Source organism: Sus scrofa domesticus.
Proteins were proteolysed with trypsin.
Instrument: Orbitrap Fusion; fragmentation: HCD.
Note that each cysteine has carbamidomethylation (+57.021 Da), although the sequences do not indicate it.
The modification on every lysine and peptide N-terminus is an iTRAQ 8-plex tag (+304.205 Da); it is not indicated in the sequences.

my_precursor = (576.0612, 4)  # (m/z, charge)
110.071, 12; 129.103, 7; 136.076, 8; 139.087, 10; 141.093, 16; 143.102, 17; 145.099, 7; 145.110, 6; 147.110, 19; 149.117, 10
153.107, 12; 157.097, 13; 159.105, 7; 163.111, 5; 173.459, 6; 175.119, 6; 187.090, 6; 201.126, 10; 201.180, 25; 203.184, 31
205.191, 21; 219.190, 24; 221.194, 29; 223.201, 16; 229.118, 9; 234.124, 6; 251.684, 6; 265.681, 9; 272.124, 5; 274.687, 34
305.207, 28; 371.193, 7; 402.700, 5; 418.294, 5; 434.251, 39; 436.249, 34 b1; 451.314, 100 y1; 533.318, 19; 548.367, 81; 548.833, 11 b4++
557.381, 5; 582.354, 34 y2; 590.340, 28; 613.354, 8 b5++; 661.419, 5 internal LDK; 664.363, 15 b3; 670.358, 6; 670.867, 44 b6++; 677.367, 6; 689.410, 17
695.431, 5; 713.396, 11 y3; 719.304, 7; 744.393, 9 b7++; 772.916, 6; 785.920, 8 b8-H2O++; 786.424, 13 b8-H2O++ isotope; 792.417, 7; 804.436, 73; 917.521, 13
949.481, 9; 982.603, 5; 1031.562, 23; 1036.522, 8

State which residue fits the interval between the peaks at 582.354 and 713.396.
A residue mass of 131.040, that of methionine (M), matches the observed gap of 131.042.

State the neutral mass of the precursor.
(m/z − 1.00728) × 4 = 2300.216 Da.

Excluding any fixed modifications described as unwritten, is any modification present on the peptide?
No, none.

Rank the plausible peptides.
MLDKEDFTMMK
Posterior probability: 0.99
Lower-ranked matches: nothing close